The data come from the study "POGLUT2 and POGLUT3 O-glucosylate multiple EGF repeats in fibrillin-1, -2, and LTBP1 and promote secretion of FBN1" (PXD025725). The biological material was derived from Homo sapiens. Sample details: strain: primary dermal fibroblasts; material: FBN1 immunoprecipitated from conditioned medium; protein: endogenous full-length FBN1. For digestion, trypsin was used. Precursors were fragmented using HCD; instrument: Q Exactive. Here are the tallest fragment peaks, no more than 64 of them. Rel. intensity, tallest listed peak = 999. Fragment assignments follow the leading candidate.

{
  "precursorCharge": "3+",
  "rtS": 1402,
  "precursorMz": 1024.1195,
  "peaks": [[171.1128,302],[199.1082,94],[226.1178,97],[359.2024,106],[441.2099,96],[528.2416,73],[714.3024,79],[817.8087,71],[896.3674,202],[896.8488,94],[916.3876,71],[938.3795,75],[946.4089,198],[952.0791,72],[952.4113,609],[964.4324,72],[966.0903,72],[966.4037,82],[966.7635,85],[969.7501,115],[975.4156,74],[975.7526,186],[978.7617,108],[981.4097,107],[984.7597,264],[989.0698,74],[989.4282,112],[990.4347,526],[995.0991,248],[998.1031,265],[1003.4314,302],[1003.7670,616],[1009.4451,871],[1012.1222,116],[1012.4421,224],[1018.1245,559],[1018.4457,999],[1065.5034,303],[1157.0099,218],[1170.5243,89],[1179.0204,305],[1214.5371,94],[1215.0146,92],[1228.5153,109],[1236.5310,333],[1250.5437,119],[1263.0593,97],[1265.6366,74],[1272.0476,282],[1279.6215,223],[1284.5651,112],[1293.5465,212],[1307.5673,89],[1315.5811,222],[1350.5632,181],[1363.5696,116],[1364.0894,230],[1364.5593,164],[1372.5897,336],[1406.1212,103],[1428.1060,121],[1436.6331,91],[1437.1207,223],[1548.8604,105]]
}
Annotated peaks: none
Suggested sequence: unknown
Measured neutral mass: 3069.337 Da